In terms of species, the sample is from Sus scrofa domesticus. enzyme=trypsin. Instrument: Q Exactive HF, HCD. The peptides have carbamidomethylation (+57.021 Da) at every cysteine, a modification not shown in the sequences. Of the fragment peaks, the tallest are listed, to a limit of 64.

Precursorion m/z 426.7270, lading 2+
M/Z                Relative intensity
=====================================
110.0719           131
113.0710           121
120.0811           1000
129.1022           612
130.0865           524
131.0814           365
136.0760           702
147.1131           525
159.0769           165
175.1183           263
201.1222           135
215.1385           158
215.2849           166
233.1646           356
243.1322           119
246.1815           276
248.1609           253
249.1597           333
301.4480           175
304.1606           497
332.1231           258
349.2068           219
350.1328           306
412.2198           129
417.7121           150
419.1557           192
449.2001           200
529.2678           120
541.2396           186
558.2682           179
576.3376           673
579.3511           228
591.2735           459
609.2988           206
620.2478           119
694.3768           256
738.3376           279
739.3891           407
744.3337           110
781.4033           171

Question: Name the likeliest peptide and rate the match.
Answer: ASDSFVVK - 99%

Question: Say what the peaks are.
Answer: [(147.11, "y(1)"), (246.18, "y(2)"), (579.35, "y(5)"), (694.38, "y(6)"), (781.40, "y(7)"), (159.08, "b(2)"), (129.10, "y(1)-H2O"), (130.09, "y(1)-NH3"), (131.08, "a(2)"), (332.12, "int(DSF-H2O)"), (350.13, "int(DSF)"), (449.20, "int(DSFV)"), (120.08, "F immonium")]

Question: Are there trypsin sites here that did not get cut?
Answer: Zero.

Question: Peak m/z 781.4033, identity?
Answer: m/z 781.4033 = y(7); the last 7 residues (SDSFVVK), charge 1+.